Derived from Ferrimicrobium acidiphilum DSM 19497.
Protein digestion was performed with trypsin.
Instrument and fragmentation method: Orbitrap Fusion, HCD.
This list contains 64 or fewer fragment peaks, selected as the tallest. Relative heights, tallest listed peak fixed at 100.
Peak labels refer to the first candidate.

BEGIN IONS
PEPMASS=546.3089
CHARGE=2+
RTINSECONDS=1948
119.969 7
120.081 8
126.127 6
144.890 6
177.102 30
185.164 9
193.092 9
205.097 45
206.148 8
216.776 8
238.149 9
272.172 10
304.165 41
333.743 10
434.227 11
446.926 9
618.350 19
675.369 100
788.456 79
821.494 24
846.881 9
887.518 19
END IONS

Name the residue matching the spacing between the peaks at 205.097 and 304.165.
Measured gap 99.068 versus residue mass 99.068: a match to valine (V).

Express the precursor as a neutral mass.
(m/z − 1.00728) × 2 = 1090.603 Da.

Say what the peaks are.
ion	m/z
y4	434.227
y6 +AI	618.350
y7 +G	675.369
y8 +L	788.456
y9 +V	887.518
b2 +GF	205.097
b3 +V	304.165
a2	177.102
imm(F)	120.081

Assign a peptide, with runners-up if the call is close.
GFVLGAIAESK, 0.99